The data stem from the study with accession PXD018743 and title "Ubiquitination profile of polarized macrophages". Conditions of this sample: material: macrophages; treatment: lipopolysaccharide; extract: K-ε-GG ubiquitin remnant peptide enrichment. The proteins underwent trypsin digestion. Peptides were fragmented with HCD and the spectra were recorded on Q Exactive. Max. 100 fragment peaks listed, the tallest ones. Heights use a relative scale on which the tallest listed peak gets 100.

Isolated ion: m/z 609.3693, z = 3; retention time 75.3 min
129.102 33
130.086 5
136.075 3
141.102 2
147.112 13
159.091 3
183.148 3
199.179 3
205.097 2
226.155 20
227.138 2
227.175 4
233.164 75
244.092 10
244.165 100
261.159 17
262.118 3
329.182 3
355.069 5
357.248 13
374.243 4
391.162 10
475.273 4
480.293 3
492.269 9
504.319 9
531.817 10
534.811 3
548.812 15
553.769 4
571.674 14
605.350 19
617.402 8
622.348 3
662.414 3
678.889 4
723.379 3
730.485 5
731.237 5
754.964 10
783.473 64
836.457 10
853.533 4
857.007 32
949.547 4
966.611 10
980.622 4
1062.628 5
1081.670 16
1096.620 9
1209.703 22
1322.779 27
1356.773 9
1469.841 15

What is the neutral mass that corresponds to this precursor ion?
1825.086 Da = 3 × (m/z − 1.00728).

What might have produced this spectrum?
1. IFGGEIKTHILLFLPK (confident)

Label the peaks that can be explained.
y1-H2O at 129.102, y1-NH3 at 130.086, y1 at 147.112, internal IL-CO at 199.179, internal FG at 205.097, y2-H2O at 226.155, y2-NH3 at 227.138, internal IL at 227.175, a2 at 233.164, internal GGE at 244.092, y2 at 244.165, b2 at 261.159, internal FGG at 262.118, y3 at 357.248, internal LLF at 374.243, internal FGGE at 391.162, internal IKTH at 480.293, b9++ at 492.269, y4 at 504.319, b10++ at 548.812, y15+++ at 571.674, b11++ at 605.350, y5 at 617.402, y6 at 730.485, y13++ at 754.964, y14++ at 783.473, y15++ at 857.007, y8 at 980.622, y9 at 1081.670, b10 at 1096.620, b11 at 1209.703, b12 at 1322.779, b13 at 1469.841